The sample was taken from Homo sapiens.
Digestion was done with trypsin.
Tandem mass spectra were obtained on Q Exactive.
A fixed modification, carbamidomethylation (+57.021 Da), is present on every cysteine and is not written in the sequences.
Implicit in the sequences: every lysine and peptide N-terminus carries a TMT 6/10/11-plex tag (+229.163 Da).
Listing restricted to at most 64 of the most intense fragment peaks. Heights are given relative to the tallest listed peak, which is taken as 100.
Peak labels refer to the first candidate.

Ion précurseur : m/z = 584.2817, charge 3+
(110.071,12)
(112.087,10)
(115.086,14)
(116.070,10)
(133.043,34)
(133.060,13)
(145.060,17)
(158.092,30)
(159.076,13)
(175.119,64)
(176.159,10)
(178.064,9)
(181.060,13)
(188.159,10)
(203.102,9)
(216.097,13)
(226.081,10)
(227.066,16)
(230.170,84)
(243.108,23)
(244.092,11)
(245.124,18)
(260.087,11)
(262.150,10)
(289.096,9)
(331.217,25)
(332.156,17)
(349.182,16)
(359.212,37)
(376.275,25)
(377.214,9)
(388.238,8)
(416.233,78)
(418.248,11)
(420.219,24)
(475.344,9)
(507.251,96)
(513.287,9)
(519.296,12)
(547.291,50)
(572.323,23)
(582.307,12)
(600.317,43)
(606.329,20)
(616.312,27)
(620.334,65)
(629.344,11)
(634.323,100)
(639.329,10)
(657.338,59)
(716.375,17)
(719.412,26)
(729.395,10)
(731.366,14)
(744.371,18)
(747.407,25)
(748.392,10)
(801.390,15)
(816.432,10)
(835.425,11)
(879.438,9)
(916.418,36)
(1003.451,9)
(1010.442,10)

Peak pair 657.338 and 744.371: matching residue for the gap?
Between the peaks lies a gap of 87.033, matching serine (S), for which the residue mass is 87.032.

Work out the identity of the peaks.
y1 +R (175.12) | y2 +S (262.15) | y3 +S (349.18) | y4 +A (420.22) | y5 +S (507.25) | y6 +L (620.33) | y7 +Q (748.39) | y8 +S (835.43) | b1 +E (359.21) | b2 +G (416.23) | b3 +P (513.29) | b4 +S (600.32) | b5 +G (657.34) | b6 +S (744.37) | b7 +G (801.39) | b8 +D (916.42) | b9 +S (1003.45) | y1-NH3 (158.09) | y2-NH3 (245.12) | y3-NH3 (332.16) | y7-NH3 (731.37) | b4-H2O (582.31) | b5-H2O (639.33) | a1 (331.22) | a2 (388.24) | a4 (572.32) | a5 (629.34) | a6 (716.38) | int SG (145.06) | int SA (159.08) | int SQ (216.10) | int SGD (260.09) | imm(R-NH3) (112.09) | intact tag (230.17)

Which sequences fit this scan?
EGPSGSGDSQLSASSR
Estimated confidence: fairly confident

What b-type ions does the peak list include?
b1, b2, b3, b4, b5, b6, b7, b8 and b9.

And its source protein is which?
General transcription factor 3C polypeptide 1 (GTF3C1, Q12789), residues 743 to 758.

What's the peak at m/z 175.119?
You are looking at y1 at m/z 175.119, which corresponds to the last residue (R), charge 1+.